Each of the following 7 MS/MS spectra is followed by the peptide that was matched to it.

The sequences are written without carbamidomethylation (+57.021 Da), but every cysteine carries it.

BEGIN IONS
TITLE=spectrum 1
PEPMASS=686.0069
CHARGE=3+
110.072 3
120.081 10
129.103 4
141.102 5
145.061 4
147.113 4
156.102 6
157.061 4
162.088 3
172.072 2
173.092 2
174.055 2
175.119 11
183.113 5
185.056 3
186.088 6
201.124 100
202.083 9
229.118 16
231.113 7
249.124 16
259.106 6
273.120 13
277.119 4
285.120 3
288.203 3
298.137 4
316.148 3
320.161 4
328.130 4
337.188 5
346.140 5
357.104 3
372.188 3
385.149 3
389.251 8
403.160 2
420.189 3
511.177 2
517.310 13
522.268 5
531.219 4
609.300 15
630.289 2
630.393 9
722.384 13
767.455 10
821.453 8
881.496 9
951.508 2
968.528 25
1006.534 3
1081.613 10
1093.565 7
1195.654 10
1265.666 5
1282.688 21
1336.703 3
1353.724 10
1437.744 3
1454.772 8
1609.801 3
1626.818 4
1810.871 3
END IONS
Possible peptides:
1. DISNGDTASNLSNHIQTLR: 99%
Chemical formula: C83H138N28O33; Precursor error: +0.4 ppm; Intensity explained: 66%; Residues whose order the peaks leave open: D1-I2, G5-D6
Explained peaks:
* 201.12 = a2+
* 968.53 = y8+
* 1282.69 = y11+
* 229.12 = b2+
* 517.31 = y4+
* 273.12 = internal-ASN
* 175.12 = y1+
* 1195.65 = y10+
* 1081.61 = y9+
* 1353.72 = y12+
* 767.46 = y6+
* 630.39 = y5+
* 881.50 = y7+
* 202.08 = internal-SN
* 1454.77 = y13+
* 389.25 = y3+
* 259.11 = internal-SNG
* 1265.67 = y11-NH3+
* 1626.82 = y15+
* 298.14 = b3-H2O+
* 288.20 = y2+
* 1810.87 = y17-NH3+
* 1336.70 = y12-NH3+
* 1609.80 = y15-NH3+
* 110.07 = Imm-H
* 316.15 = b3+
* 1437.74 = y13-NH3+
* 372.19 = internal-ISNG
* 951.51 = y8-NH3+
* 172.07 = internal-NG
* 173.09 = internal-TA

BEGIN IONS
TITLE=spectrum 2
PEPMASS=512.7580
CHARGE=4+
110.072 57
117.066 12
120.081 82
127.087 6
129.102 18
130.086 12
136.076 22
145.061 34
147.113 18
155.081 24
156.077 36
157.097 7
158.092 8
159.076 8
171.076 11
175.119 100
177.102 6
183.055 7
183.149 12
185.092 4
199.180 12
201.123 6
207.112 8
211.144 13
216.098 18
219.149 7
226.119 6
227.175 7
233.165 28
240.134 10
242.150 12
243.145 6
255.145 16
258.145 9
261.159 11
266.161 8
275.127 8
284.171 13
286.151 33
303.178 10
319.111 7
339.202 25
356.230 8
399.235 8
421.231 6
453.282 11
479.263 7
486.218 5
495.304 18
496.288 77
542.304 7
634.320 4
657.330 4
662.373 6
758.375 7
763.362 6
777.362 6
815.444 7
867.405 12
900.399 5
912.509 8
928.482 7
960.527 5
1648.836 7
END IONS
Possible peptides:
1. SGASPGFAEFHNALLQHHK: 90%
Chemical formula: C92H134N28O26; Precursor error: +0.2 ppm; Intensity explained: 30%; Residues whose order the peaks leave open: S1-G2, S4-P5, G6-L14, L15-Q16
Explained peaks:
* 120.08 = Imm-F
* 110.07 = Imm-H
* 145.06 = b2+
* 129.10 = y1-H2O+
* 216.10 = b3+
* 147.11 = y1+
* 284.17 = y2+
* 117.07 = a2+
* 130.09 = y1-NH3+
* 266.16 = y2-H2O+
* 1648.84 = y14+
* 421.23 = y3+
* 662.37 = y5+

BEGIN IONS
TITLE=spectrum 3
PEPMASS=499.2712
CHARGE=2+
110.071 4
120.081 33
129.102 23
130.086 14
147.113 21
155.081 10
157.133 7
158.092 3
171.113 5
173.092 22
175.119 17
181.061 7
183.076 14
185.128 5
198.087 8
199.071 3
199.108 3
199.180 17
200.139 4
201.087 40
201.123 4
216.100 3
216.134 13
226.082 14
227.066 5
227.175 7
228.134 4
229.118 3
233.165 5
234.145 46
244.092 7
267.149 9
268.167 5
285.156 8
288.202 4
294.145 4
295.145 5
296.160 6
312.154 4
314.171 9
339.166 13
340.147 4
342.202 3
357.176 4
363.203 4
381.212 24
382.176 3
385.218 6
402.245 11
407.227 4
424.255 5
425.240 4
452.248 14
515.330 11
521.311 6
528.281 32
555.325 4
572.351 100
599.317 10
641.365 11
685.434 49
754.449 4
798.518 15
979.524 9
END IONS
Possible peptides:
1. QDLIFFSK: 99%
Chemical formula: C48H72N10O13; Precursor error: -0.2 ppm; Intensity explained: 40%; Residues whose order the peaks leave open: Q1-D2
Explained peaks:
* 234.15 = y2+
* 120.08 = Imm-F
* 528.28 = y4+
* 381.21 = y3+
* 129.10 = y1-H2O+
* 147.11 = y1+
* 452.25 = b4-H2O+
* 226.08 = b2-H2O+
* 130.09 = y1-NH3+
* 216.13 = y2-H2O+
* 339.17 = b3-H2O+
* 641.37 = y5+
* 599.32 = b5-H2O+
* 244.09 = b2+
* 521.31 = internal-LIFF
* 227.07 = b2-NH3+
* 357.18 = b3+
* 754.45 = y6+
* 340.15 = b3-NH3+
* 363.20 = y3-H2O+
* 342.20 = internal-DLI
* 382.18 = internal-FFS
* 216.10 = a2+

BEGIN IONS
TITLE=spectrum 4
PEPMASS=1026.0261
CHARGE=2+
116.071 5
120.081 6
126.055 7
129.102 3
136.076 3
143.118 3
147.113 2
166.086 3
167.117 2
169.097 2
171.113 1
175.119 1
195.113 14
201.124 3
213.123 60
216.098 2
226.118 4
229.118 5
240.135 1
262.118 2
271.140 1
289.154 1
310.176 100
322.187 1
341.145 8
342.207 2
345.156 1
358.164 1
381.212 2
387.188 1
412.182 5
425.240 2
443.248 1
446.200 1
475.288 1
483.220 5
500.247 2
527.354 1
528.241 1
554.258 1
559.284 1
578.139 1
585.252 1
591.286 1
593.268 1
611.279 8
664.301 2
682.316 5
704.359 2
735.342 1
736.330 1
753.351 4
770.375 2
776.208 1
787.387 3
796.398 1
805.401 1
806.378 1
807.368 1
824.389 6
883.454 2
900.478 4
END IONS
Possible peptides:
1. DLLTNFTLPQDAAQAAAPPP: 90%
Chemical formula: C92H143N23O30; Precursor error: +0.3 ppm; Intensity explained: 77%; Residues whose order the peaks leave open: D1-L2, N5-F6, L8-A16
Explained peaks:
* 310.18 = y3+
* 213.12 = y2+
* 195.11 = y2-H2O+
* 341.15 = internal-PQD
* 611.28 = internal-PQDAAQ
* 120.08 = Imm-F
* 412.18 = internal-PQDA
* 483.22 = internal-PQDAA
* 116.07 = y1+
* 229.12 = b2+
* 226.12 = internal-PQ
* 900.48 = b8-H2O+
* 787.39 = b7-H2O+
* 201.12 = a2+
* 342.21 = b3+
* 425.24 = b4-H2O+
* 169.10 = internal-AP
* 262.12 = internal-NF
* 704.36 = b6+
* 216.10 = internal-TN
* 381.21 = y4+
* 240.14 = internal-AAP
* 271.14 = internal-AAQ
* 805.40 = b7+
* 443.25 = b4+

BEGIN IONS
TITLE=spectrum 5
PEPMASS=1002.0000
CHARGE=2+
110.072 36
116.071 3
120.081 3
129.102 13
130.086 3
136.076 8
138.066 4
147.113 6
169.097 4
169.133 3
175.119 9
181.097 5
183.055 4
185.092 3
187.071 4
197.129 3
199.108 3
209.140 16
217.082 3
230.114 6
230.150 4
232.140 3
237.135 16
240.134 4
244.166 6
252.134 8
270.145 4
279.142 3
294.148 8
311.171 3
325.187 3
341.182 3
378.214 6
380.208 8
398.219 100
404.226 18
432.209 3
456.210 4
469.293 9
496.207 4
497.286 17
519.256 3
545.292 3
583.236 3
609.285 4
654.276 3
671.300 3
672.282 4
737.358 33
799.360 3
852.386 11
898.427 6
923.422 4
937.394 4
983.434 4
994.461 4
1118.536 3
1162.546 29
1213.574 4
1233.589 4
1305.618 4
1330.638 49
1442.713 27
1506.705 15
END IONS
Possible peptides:
1. FLHVPVQSGSDQVLSDM[Oxidation]K: 90%
Chemical formula: C87H139N23O29S; Precursor error: +1.2 ppm; Intensity explained: 45%; Residues whose order the peaks leave open: F1-H3, P5-V13, S15-D16
Explained peaks:
* 398.22 = b3+
* 110.07 = Imm-H
* 1442.71 = y14-CH4SO+
* 497.29 = b4+
* 1506.71 = y14+
* 129.10 = y1-H2O+
* 469.29 = a4+
* 380.21 = b3-H2O+
* 294.15 = y2+
* 147.11 = y1+
* 496.21 = y4+
* 609.29 = y5+
* 230.15 = y2-CH4SO+
* 325.19 = internal-PVQ
* 545.29 = y5-CH4SO+
* 120.08 = Imm-F
* 1118.54 = y11-CH4SO+
* 432.21 = y4-CH4SO+
* 130.09 = y1-NH3+

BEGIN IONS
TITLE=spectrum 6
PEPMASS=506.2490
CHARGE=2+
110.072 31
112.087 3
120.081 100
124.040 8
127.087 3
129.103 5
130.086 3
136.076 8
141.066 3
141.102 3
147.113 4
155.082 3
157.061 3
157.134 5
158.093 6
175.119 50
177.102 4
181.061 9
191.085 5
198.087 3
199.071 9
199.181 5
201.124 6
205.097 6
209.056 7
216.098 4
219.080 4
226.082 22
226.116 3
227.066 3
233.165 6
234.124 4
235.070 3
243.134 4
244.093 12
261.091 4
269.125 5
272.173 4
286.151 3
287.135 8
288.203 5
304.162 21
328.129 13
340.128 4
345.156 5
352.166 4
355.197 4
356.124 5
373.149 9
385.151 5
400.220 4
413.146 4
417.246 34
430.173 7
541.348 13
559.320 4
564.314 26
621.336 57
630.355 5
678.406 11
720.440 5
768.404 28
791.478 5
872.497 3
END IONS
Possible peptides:
1. ENFGFIER: 99%
Chemical formula: C46H66N12O14; Precursor error: +1.3 ppm; Intensity explained: 63%; Residues whose order the peaks leave open: E1-N2
Explained peaks:
* 120.08 = Imm-F
* 621.34 = y5+
* 175.12 = y1+
* 417.25 = y3+
* 768.40 = y6+
* 564.31 = y4+
* 226.08 = b2-H2O+
* 304.16 = y2+
* 244.09 = b2+
* 373.15 = b3-H2O+
* 287.14 = y2-NH3+
* 430.17 = b4-H2O+
* 158.09 = y1-NH3+
* 205.10 = internal-FG
* 177.10 = internal-FG-CO
* 243.13 = internal-IE
* 352.17 = internal-FGF
* 216.10 = a2+
* 400.22 = y3-NH3+
* 227.07 = b2-NH3+
* 112.09 = Imm-R-NH3
* 286.15 = y2-H2O+

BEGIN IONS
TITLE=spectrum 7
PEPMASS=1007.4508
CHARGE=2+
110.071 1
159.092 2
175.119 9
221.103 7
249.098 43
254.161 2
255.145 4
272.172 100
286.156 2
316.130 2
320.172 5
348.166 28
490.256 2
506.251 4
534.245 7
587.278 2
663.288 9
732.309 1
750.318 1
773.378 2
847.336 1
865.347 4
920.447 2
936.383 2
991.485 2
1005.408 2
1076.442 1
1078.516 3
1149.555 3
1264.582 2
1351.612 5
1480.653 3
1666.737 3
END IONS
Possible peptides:
1. [Gln->pyro-Glu]-QHVWESDASAFSVAEDPR: 99%
Chemical formula: C88H124N24O31; Precursor error: +0.3 ppm; Intensity explained: 99%; Residues whose order the peaks leave open: Q1-H2, S12-V13, A14-D16
Explained peaks:
* 272.17 = y2+
* 249.10 = b2+
* 348.17 = b3+
* 175.12 = y1+
* 663.29 = b5+
* 534.25 = b4+
* 221.10 = a2+
* 320.17 = a3+
* 1351.61 = y13+
* 506.25 = a4+
* 865.35 = b7+
* 255.15 = y2-NH3+
* 1149.56 = y11+
* 1078.52 = y10+
* 1480.65 = y14+
* 1666.74 = y15+
* 773.38 = y7+
* 936.38 = b8+
* 920.45 = y8+
* 254.16 = y2-H2O+
* 1005.41 = b9-H2O+
* 991.49 = y9+
* 587.28 = y5+
* 1264.58 = y12+
* 286.16 = internal-VW
* 316.13 = internal-WE
* 159.09 = Imm-W
* 1076.44 = b10-H2O+
* 847.34 = b7-H2O+
* 750.32 = b6+
* 110.07 = Imm-H
* 732.31 = b6-H2O+

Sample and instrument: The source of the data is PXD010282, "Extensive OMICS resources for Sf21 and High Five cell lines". Species listed for the study: Spodoptera frugiperda and Trichoplusia ni. For digestion, trypsin was used. The software merged each recognised isotope cluster into one peak at charge 1.